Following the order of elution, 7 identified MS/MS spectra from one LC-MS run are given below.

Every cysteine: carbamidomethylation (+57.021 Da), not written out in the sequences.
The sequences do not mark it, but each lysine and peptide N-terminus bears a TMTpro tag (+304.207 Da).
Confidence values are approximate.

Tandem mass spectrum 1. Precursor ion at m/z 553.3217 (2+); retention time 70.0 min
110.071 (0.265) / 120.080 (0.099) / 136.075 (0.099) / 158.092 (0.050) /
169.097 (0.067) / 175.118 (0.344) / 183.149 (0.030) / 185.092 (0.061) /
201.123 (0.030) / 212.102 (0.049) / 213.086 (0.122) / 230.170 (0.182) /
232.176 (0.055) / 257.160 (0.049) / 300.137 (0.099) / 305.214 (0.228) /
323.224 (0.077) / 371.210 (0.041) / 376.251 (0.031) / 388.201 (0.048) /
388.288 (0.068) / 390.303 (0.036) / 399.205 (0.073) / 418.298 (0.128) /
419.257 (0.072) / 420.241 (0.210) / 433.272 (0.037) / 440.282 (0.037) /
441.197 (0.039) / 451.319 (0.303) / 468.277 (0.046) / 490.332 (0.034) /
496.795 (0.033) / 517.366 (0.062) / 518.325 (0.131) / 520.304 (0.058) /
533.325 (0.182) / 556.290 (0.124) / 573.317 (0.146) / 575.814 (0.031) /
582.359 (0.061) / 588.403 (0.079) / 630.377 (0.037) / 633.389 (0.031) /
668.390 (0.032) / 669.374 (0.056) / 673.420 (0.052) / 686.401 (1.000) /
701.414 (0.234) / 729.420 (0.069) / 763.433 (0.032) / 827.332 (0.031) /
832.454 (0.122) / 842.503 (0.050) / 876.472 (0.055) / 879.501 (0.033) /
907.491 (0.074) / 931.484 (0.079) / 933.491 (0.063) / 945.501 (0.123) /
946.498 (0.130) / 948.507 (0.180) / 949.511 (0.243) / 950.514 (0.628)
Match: DLPAMVR (prob. 0.99)
Modified residues: only the fixed ones
Chemical formula: C42[13C]7H85N11[15N]2O13S
Calculated mass: 1104.6286 Da
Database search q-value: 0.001
Peaks accounted for: 158.092 (y1-NH3) | 175.118 (y1) | 257.160 (y2-NH3) | 300.137 (int PAM) | 305.214 (whole tag) | 388.201 (y3-NH3) | 399.205 (int PAMV) | 420.241 (b1) | 533.325 (b2) | 556.290 (y5-NH3) | 573.317 (y5) | 630.377 (b3) | 669.374 (y6-NH3) | 673.420 (a4) | 686.401 (y6) | 701.414 (b4) | 832.454 (b5)

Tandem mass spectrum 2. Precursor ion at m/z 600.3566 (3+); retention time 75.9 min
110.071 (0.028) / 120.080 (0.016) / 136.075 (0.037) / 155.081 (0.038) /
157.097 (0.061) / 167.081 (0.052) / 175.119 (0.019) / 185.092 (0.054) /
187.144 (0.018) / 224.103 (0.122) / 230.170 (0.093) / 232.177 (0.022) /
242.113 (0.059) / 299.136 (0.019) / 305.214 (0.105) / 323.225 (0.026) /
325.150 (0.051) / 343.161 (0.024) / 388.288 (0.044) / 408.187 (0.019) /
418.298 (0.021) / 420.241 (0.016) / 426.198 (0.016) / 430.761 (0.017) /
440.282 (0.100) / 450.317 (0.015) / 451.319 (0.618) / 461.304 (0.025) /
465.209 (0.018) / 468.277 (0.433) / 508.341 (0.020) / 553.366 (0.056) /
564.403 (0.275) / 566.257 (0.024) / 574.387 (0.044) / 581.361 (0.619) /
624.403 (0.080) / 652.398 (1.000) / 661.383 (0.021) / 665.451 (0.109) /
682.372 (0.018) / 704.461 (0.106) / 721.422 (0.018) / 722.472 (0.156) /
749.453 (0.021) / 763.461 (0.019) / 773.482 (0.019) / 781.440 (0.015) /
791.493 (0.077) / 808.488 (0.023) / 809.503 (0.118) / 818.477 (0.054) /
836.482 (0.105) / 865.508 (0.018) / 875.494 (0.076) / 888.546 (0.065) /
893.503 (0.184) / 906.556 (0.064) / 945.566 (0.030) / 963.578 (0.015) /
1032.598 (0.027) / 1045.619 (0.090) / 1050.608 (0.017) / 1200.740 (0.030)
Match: YLAPSGPSGTLK (prob. 0.99)
Modified residues: only the fixed ones
Chemical formula: C70[13C]14H137N15[15N]4O23
Calculated mass: 1798.0486 Da
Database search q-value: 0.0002
Peaks accounted for: 136.075 (imm(Y)) | 155.081 (int GP) | 157.097 (int PS-CO) | 167.081 (int PS-H2O) | 185.092 (int PS) | 224.103 (int PSG-H2O) | 242.113 (int PSG) | 299.136 (int GPSG) | 305.214 (whole tag) | 343.161 (int PSGT) | 426.198 (int PSGPS) | 440.282 (a1) | 451.319 (y1) | 468.277 (b1) | 553.366 (a2) | 564.403 (y2) | 581.361 (b2) | 624.403 (a3) | 652.398 (b3) | 665.451 (y3) | 704.461 (y4-H2O) | 722.472 (y4) | 749.453 (b4) | 791.493 (y5-H2O) | 808.488 (a5) | 809.503 (y5) | 818.477 (b5-H2O) | 836.482 (b5) | 865.508 (a6) | 875.494 (b6-H2O) | 888.546 (y6-H2O) | 893.503 (b6) | 906.556 (y6) | 945.566 (y7-H2O) | 963.578 (y7) | 1032.598 (y8-H2O) | 1050.608 (y8)

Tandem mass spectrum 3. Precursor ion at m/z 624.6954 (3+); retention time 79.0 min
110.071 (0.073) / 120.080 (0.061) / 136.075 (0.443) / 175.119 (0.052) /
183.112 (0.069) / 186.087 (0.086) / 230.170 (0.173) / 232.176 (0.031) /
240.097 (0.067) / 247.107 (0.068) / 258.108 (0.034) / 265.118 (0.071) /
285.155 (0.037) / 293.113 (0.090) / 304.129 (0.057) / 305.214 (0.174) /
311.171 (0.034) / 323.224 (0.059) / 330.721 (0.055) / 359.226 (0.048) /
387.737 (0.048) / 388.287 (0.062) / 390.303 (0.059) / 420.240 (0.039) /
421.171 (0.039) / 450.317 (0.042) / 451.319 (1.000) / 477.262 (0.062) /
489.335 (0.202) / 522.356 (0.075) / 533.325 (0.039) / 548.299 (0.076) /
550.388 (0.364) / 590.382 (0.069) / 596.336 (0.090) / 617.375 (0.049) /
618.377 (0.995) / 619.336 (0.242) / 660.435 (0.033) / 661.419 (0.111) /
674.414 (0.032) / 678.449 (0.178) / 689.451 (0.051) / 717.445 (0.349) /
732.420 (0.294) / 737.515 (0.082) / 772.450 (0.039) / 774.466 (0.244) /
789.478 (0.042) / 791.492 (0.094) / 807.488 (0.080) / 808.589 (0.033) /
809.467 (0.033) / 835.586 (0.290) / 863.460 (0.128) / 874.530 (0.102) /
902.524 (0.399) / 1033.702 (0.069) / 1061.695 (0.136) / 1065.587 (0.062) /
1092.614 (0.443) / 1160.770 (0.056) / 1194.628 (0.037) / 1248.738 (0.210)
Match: LAEVGQYEQVK (prob. 0.99)
Modified residues: only the fixed ones
Chemical formula: C72[13C]14H140N16[15N]4O25
Calculated mass: 1871.0650 Da
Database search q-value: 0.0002
Peaks accounted for: 136.075 (imm(Y)) | 186.087 (int GQ) | 240.097 (int EQ-H2O) | 258.108 (int EQ) | 265.118 (int YE-CO) | 285.155 (int VGQ) | 293.113 (int YE) | 305.214 (whole tag) | 390.303 (a1) | 421.171 (int QYE) | 451.319 (y1) | 477.262 (y5-NH3^2) | 489.335 (b2) | 550.388 (y2) | 590.382 (a3) | 618.377 (b3) | 619.336 (y8-NH3^2) | 660.435 (y3-H2O) | 661.419 (y3-NH3) | 678.449 (y3) | 689.451 (a4) | 717.445 (b4) | 774.466 (b5) | 789.478 (y4-H2O) | 807.488 (y4) | 874.530 (a6) | 902.524 (b6) | 1065.587 (b7) | 1194.628 (b8)

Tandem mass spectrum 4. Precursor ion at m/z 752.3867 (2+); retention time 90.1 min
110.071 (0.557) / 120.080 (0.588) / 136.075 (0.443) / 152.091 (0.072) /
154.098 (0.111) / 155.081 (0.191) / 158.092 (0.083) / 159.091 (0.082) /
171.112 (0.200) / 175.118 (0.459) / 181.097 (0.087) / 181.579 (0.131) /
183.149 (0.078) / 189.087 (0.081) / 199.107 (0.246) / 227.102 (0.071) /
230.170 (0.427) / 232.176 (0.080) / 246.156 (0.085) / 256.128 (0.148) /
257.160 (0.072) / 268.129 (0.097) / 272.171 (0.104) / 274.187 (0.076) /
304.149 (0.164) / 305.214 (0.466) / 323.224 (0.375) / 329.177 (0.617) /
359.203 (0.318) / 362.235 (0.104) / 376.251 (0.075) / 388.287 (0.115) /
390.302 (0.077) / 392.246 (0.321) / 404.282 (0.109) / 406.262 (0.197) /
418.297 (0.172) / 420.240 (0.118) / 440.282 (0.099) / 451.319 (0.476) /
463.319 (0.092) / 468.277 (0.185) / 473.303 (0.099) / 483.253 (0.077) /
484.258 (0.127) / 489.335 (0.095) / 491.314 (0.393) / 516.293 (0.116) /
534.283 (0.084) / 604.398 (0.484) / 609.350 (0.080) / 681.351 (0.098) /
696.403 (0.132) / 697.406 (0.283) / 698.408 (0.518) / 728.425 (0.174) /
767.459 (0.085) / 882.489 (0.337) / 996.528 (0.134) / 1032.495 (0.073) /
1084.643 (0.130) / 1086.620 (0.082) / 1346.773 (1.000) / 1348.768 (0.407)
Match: SVLYDNFGPTS (prob. 0.99)
Modified residues: only the fixed ones
Chemical formula: C62[13C]7H103N13[15N]2O22
Calculated mass: 1502.7578 Da
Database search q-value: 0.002
Peaks accounted for: 120.080 (imm(F)) | 136.075 (imm(Y)) | 189.087 (y2-H2O) | 256.128 (int GPT) | 304.149 (y3) | 305.214 (whole tag) | 392.246 (b1) | 463.319 (a2) | 473.303 (b2-H2O) | 491.314 (b2) | 604.398 (b3) | 767.459 (b4) | 882.489 (b5) | 996.528 (b6)

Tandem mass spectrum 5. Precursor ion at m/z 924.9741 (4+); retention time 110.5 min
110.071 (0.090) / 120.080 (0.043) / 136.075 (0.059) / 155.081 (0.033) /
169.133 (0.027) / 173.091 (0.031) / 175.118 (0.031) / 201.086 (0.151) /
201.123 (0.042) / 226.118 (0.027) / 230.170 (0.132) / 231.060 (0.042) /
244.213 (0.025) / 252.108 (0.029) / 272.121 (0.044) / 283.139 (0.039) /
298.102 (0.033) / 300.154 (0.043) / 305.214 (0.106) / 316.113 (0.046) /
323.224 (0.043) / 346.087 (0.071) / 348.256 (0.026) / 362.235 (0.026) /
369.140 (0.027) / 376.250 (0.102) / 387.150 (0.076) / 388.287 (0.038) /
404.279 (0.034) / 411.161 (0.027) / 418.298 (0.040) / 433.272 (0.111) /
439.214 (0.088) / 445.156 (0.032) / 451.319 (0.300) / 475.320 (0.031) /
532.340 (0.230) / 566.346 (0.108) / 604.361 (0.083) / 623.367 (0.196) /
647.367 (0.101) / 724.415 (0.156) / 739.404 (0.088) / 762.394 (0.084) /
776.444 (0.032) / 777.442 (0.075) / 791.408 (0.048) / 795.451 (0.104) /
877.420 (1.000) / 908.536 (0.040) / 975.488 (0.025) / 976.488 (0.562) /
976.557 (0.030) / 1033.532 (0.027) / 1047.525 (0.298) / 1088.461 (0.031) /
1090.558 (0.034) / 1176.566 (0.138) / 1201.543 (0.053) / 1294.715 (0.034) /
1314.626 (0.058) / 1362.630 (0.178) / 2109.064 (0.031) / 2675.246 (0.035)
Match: GAVDDDVAEADIISTVEFNHSGELLATGDK (prob. 0.99)
Modified residues: only the fixed ones
Chemical formula: C147[13C]14H256N36[15N]4O58
Calculated mass: 3695.8663 Da
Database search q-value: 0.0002
Peaks accounted for: 110.071 (imm(H)) | 120.080 (imm(F)) | 155.081 (int AT-H2O) | 173.091 (int AT) | 201.086 (int AE) | 201.123 (int IS) | 231.060 (int DD) | 252.108 (int NH) | 298.102 (int EAD-H2O) | 300.154 (int VAE) | 305.214 (whole tag) | 316.113 (int EAD) | 346.087 (int DDD) | 362.235 (b1) | 387.150 (int AEAD) | 411.161 (int HSGE) | 433.272 (b2) | 445.156 (int VDDD) | 451.319 (y1) | 532.340 (b3) | 566.346 (y2) | 623.367 (y3) | 647.367 (b4) | 724.415 (y4) | 762.394 (b5) | 777.442 (y5-H2O) | 795.451 (y5) | 877.420 (b6) | 908.536 (y6) | 976.488 (b7) | 1047.525 (b8) | 1176.566 (b9) | 1294.715 (y10) | 1362.630 (b11) | 2109.064 (y17)

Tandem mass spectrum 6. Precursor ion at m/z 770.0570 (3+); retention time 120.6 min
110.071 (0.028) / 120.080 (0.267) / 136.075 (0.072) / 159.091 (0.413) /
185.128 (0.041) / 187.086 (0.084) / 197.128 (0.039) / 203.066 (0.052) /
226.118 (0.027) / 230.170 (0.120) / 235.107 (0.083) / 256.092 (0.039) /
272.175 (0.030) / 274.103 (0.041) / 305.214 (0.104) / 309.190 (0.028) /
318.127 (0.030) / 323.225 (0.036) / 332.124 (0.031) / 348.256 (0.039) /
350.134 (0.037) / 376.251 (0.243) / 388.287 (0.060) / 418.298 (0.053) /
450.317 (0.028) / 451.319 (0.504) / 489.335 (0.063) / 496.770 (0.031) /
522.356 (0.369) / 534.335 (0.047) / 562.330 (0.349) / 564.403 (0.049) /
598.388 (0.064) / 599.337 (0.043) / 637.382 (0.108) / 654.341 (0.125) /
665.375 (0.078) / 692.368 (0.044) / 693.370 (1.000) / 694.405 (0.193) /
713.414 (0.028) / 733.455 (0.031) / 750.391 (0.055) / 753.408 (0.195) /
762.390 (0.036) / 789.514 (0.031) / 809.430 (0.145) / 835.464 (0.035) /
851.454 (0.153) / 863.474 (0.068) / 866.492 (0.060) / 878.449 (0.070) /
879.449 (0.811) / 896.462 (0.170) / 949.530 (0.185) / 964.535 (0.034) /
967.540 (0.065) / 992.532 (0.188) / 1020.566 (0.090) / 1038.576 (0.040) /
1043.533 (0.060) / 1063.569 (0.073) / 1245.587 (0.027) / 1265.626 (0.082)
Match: AWMWLASDFSDGDAK (prob. 0.99)
Modified residues: only the fixed ones
Chemical formula: C93[13C]14H156N20[15N]4O30S
Calculated mass: 2307.1491 Da
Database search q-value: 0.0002
Peaks accounted for: 120.080 (imm(F)) | 159.091 (imm(W)) | 185.128 (int LA) | 203.066 (int SD) | 235.107 (int FS) | 256.092 (int ASD-H2O) | 274.103 (int ASD) | 305.214 (whole tag) | 318.127 (int WM) | 332.124 (int SDF-H2O) | 348.256 (a1) | 350.134 (int SDF) | 376.251 (b1) | 451.319 (y1) | 522.356 (y2) | 534.335 (a2) | 562.330 (b2) | 637.382 (y3) | 665.375 (a3) | 693.370 (b3) | 694.405 (y4) | 809.430 (y5) | 851.454 (a4) | 878.449 (y6-H2O) | 879.449 (b4) | 896.462 (y6) | 964.535 (a5) | 992.532 (b5) | 1043.533 (y7) | 1063.569 (b6) | 1245.587 (y9) | 1265.626 (b8)

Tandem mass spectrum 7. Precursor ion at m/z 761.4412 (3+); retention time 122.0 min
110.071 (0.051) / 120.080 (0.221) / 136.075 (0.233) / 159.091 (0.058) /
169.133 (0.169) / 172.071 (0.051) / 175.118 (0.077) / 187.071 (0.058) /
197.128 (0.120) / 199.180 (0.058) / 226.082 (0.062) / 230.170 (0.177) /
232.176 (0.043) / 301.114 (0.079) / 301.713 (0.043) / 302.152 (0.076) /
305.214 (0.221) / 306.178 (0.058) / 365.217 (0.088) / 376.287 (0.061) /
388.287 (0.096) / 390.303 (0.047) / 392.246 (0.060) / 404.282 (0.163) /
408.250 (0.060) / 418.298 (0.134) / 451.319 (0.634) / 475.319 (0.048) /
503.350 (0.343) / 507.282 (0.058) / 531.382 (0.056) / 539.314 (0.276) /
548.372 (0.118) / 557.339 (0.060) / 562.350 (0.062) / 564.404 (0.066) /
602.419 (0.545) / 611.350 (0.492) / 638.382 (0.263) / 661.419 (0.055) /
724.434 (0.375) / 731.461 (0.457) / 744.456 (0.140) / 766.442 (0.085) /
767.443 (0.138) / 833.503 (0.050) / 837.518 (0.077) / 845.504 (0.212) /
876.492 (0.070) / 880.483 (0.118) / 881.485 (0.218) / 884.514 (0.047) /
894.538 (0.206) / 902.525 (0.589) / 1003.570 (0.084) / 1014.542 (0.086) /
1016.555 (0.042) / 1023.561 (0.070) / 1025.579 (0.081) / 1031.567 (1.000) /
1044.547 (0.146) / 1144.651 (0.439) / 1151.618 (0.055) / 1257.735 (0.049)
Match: VVVENGELIMGILCK (prob. 0.99)
Modified residues: only the fixed ones
Chemical formula: C89[13C]14H178N20[15N]4O28S2
Calculated mass: 2281.3035 Da
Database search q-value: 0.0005
Peaks accounted for: 172.071 (int NG) | 187.071 (int GE) | 301.114 (int ENG) | 302.152 (int IMG) | 305.214 (whole tag) | 306.178 (y2^2) | 376.287 (a1) | 404.282 (b1) | 451.319 (y1) | 503.350 (b2) | 602.419 (b3) | 611.350 (y2) | 724.434 (y3) | 731.461 (b4) | 837.518 (y4) | 845.504 (b5) | 881.485 (y13-H2O^2) | 884.514 (b6-H2O) | 894.538 (y5) | 902.525 (b6) | 1003.570 (a7) | 1014.542 (b7-NH3) | 1025.579 (y6) | 1031.567 (b7) | 1144.651 (b8) | 1257.735 (b9)

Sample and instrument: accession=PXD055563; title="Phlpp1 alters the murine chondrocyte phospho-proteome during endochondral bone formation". Taxonomy: Mus musculus. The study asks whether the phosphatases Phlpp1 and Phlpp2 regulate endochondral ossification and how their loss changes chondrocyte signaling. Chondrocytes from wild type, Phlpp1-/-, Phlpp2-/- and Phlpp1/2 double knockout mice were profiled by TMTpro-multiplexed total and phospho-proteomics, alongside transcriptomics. Experimental condition: material: chondrocytes; extract: total protein (unenriched); fraction: 03. The sample was digested using trypsin. Spectra were acquired on Orbitrap Fusion Lumos.